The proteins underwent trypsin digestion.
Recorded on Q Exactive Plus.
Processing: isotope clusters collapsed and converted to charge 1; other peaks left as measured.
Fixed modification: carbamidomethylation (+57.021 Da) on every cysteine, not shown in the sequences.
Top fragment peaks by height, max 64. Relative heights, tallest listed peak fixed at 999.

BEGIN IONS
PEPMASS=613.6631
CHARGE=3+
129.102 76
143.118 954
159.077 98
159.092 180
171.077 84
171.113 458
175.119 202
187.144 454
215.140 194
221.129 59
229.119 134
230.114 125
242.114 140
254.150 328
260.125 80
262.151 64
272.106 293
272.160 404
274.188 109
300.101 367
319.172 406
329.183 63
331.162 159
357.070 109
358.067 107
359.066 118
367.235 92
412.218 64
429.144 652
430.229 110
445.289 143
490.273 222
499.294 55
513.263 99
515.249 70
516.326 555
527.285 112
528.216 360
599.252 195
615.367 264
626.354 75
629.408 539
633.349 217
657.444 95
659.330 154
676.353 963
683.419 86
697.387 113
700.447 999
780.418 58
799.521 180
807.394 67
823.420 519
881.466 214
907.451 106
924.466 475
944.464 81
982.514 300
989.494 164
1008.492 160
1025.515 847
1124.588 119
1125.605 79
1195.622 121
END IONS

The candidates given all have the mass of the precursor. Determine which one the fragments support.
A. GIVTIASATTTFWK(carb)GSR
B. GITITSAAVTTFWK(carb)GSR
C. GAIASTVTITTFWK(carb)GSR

B
Matched b and y ions: 11 for A, 14 for B and 10 for C.

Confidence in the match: strong, 90%
Marked peaks: [(175.119, "y1"), (262.151, "y2"), (319.172, "y3"), (490.273, "y4"), (676.353, "y5"), (823.420, "y6"), (412.218, "y6(2+)"), (924.466, "y7"), (1025.515, "y8"), (513.263, "y8(2+)"), (1124.588, "y9"), (1195.622, "y10"), (171.113, "b2"), (272.160, "b3"), (659.330, "y5-NH3"), (907.451, "y7-NH3"), (1008.492, "y8-NH3"), (254.150, "b3-H2O"), (367.235, "b4-H2O"), (626.354, "b7-H2O"), (697.387, "b8-H2O"), (780.418, "b15-H2O(2+)"), (143.118, "a2"), (159.077, "SA internal"), (187.144, "IT-CO internal"), (215.140, "IT internal"), (230.114, "SAA internal"), (242.114, "TSA-H2O internal"), (260.125, "TSA internal"), (329.183, "SAAV internal"), (331.162, "TSAA internal"), (159.092, "imm(W)")]